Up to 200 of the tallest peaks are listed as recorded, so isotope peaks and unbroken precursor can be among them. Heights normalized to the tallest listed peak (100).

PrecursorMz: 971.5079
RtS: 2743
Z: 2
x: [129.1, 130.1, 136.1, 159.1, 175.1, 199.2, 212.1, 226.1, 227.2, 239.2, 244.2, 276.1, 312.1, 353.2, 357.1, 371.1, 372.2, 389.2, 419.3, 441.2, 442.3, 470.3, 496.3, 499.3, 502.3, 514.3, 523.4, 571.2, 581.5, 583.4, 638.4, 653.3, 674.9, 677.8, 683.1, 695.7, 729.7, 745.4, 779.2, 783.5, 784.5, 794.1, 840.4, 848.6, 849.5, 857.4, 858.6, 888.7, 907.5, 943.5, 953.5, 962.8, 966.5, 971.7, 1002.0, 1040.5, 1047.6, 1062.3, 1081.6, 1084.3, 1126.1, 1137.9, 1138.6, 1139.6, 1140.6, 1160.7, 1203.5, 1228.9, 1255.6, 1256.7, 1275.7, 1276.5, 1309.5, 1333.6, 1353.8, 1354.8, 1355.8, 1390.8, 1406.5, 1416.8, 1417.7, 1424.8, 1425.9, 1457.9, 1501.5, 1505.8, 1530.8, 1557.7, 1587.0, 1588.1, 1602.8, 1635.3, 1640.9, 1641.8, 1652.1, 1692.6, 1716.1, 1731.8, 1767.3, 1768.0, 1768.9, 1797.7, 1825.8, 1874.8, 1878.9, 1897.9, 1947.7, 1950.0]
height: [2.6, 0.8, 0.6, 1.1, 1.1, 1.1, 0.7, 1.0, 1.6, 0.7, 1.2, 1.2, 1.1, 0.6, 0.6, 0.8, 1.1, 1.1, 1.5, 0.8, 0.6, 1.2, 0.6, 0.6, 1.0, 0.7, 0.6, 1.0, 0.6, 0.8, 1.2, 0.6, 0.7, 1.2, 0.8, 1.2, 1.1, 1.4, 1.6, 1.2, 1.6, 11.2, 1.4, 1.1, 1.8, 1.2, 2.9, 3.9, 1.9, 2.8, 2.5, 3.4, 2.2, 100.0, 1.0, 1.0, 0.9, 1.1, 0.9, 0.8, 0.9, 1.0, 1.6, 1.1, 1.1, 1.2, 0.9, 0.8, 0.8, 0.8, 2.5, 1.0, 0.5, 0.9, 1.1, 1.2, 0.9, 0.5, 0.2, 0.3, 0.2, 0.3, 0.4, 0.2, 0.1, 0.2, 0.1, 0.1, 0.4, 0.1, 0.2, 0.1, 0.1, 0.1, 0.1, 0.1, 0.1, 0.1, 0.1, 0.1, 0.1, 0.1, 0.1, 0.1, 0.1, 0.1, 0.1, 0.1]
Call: LLEPVDHGKIEYEPFR
Confidence in the match: very strong
Modifications: none
Chemical formula: C90H136N22O26
Theoretical neutral mass: 1940.9996 Da
Precursor error: +0.8 ppm
Bond coverage: 11 of 15
Protein's organism: Mus musculus
Precursor neutral mass: 1941.001 Da
Residues the ladder does not order: E11-E13, P14-F15
Explained peaks: 136.1 -> Imm-Y; 175.1 -> y1; 199.2 -> a2; 227.2 -> b2; 419.3 -> y3; 638.4 -> y10++; 745.4 -> y12++; 794.1 -> y13++; 840.4 -> y6; 849.5 -> y14-H2O++; 858.6 -> y14++; 953.5 -> y7; 962.8 -> precursor-H2O++; 1081.6 -> y8; 1138.6 -> y9; 1139.6 -> y9 isotope; 1275.7 -> y10; 1276.5 -> y10 isotope; 1390.8 -> y11; 1505.8 -> b13-H2O; 1768.0 -> b15

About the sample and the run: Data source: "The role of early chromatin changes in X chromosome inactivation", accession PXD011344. The sample was sourced from Mus musculus. Experimental condition: strain: TX1072 female embryonic stem cell line or derived clone; material: embryonic stem cell nuclear extract; extract: anti-FLAG immunoprecipitation, on-bead digest. Proteins were digested with trypsin. Instrument used: Orbitrap Fusion. Fragmentation used: HCD. Low-resolution MS/MS; allow 0.5 m/z on fragment masses.